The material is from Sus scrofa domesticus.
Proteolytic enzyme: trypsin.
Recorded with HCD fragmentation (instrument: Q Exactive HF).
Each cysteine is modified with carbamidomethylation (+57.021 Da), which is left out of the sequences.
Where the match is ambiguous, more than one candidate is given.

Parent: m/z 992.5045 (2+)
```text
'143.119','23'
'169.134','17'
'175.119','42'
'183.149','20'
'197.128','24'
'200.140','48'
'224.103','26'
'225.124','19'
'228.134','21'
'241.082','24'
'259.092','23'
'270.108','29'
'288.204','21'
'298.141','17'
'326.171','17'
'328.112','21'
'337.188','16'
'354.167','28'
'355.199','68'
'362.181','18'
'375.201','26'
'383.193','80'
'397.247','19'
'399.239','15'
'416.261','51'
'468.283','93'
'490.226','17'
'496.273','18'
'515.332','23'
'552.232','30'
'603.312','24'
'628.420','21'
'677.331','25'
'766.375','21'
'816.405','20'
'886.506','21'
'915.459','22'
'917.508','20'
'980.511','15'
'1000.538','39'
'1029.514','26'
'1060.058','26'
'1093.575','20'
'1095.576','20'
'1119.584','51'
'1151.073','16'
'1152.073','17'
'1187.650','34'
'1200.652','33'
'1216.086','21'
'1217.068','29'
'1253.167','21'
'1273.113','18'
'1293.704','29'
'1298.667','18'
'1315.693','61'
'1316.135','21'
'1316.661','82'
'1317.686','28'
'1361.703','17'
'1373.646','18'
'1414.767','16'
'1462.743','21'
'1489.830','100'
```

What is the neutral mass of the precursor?
1982.994 Da = 2 × (m/z − 1.00728).

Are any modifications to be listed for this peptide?
Yes. Reportable: cyclisation to pyroglutamate on the N-terminus.

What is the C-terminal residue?
Arginine, R.

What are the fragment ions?
y1 = 175.119; a2 = 197.128; b2 = 225.124; y2 = 288.204; a3 = 326.171; b3 = 354.167; y3-NH3 = 399.239; y3 = 416.261; y4 = 515.332; b5-H2O = 552.232; y5 = 628.420; y7 = 886.506; y8 = 1000.538; y10 = 1200.652; y11-NH3 = 1298.667; y11 = 1315.693; y12 = 1414.767

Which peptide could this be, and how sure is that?
(pyro)-QLEESVDSLNEELVQLR (99%)